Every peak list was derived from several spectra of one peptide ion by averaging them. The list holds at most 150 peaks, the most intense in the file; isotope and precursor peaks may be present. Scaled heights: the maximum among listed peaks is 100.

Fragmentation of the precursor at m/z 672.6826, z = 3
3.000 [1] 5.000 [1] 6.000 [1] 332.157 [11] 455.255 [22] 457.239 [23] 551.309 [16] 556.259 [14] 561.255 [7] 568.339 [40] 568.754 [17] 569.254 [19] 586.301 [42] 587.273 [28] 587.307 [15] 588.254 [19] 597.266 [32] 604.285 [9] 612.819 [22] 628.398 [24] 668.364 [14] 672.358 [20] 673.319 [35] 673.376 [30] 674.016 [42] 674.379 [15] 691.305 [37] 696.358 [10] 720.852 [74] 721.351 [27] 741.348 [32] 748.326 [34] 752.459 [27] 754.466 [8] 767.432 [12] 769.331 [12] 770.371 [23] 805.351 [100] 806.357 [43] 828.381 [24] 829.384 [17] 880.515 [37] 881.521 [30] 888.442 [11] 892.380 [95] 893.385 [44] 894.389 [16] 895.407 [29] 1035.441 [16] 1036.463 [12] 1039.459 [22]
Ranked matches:
1) IVGANILAAGPFSGGSM(+15.99)NPAR [0.99]
Modifications: oxidation on M17
Calculated monoisotopic mass: 2015.0258 Da
Backbone bonds with an ion: 12 of 20
Ion assignments: y4 at 457.239; y5 at 604.285; y6 at 691.305; y7 at 748.326; y8 at 805.351; y9 at 892.380; y10 at 1039.459; y11^2 at 568.754; y12^2 at 597.266; b5 at 455.255; b6 at 568.339; b8 at 752.459; b10 at 880.515; y8-CH4SO at 741.348; y9-CH4SO at 828.381; y12-H2O^2 at 588.254; b6-NH3 at 551.309; PFS internal at 332.157; y11^2 iso1 at 569.254; y8 iso1 at 806.357; y9-CH4SO iso1 at 829.384; b10 iso1 at 881.521; y9 iso1 at 893.385; y9 iso2 at 894.389

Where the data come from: The sample comes from Zea mays. The spectra were recorded with CID fragmentation.